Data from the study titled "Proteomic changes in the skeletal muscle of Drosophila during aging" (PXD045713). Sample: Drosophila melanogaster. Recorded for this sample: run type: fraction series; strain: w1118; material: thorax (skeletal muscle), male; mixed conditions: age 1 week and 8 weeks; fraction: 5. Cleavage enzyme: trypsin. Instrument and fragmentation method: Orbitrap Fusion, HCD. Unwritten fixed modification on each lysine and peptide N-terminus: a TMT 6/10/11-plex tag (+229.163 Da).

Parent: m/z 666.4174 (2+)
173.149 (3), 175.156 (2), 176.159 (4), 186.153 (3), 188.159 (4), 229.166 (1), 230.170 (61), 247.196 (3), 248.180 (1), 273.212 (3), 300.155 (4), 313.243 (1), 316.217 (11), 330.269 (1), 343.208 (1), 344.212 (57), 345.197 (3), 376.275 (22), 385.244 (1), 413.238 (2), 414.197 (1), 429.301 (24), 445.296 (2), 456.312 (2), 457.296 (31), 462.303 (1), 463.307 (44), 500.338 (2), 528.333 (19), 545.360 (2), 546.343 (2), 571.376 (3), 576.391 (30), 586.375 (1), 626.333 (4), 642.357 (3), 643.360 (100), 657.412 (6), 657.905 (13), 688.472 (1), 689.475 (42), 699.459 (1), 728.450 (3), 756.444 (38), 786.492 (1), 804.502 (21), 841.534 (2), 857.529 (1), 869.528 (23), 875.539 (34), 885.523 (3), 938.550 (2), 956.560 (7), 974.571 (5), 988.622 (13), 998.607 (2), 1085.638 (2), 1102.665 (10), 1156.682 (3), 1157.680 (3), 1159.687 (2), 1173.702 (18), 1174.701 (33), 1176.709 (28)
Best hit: NIADIISK (99%)
PTMs: only the fixed ones | Molecular formula: C54[13C]8H108N12[15N]2O17 | Matched intensity: 80% | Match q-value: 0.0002 | Protein match: V-type proton ATPase subunit C (Vha44, Q9V7N5) | Residues: 569-576 | Protein's organism: Drosophila melanogaster | Residues whose order the peaks leave open: none
Interpreted peaks: y1 = 376.275 | y2 = 463.307 | y3 = 576.391 | y4 = 689.475 | y5 = 804.502 | y6 = 875.539 | y7 = 988.622 | b1 = 344.212 | b2 = 457.296 | b3 = 528.333 | b4 = 643.360 | b5 = 756.444 | b6 = 869.528 | b7 = 956.560 | y2-H2O = 445.296 | y5-H2O = 786.492 | y6-H2O = 857.529 | b4-NH3 = 626.333 | b7-H2O = 938.550 | a1 = 316.217 | a2 = 429.301 | a3 = 500.338 | a5 = 728.450 | a6 = 841.534 | prec-H2O^2+ = 657.412 | prec-NH3^2+ = 657.905 | int IAD = 300.155 | int IADI = 413.238 | intact tag = 230.170